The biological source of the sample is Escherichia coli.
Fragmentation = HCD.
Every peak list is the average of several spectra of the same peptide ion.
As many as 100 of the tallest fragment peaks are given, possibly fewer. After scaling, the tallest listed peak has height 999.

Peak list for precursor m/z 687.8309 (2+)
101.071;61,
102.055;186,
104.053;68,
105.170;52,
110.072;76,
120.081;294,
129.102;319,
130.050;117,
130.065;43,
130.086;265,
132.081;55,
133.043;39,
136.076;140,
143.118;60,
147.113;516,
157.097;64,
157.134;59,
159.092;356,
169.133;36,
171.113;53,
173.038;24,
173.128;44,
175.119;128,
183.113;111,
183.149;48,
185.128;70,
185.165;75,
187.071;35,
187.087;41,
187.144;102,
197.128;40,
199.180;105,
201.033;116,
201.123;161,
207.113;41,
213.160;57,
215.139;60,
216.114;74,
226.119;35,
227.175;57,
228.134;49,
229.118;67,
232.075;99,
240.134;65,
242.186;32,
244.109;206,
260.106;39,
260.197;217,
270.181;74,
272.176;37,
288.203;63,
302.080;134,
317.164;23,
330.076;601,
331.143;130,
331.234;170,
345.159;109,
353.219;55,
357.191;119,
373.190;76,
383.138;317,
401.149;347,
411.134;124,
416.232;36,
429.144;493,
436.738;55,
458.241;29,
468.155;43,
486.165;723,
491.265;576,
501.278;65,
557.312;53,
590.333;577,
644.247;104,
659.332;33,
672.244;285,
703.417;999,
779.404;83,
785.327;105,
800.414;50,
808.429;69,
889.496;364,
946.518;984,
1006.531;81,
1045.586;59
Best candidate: C(pyrocam)GEVGWLVC(cam)AIK
How sure: confident, 99%
Calculated mass: 1373.6472 Da
Protein match: Elongation factor 4 (lepA, P60785)
Taxon: Escherichia coli
Residues whose order the peaks leave open: C1-G2
Peak annotations:
102.055	immonium E
129.102	y1-H2O
130.086	y1-NH3
133.043	immonium C(cam)
147.113	y1
157.097	internal VG
157.134	internal AI-CO
159.092	immonium W
173.038	a2
185.128	internal AI
185.165	internal LV-CO
187.071	internal GE
201.033	b2
201.123	internal EV-CO
213.160	internal LV
216.114	internal GW-CO
229.118	internal EV
232.075	internal C(cam)A
242.186	y2-H2O
244.109	internal GW
260.106	internal VC(cam)
260.197	y2
302.080	a3
330.076	b3
331.143	internal VC(cam)A
331.234	y3
345.159	internal C(cam)AI
357.191	internal GWL
373.190	internal LVC(cam)
401.149	a4
411.134	b4-H2O
429.144	b4
436.738	y7-NH3 2+
468.155	b5-H2O
486.165	b5
491.265	y4
590.333	y5
644.247	a6
672.244	b6
703.417	y6
785.327	b7
889.496	y7
946.518	y8
1045.586	y9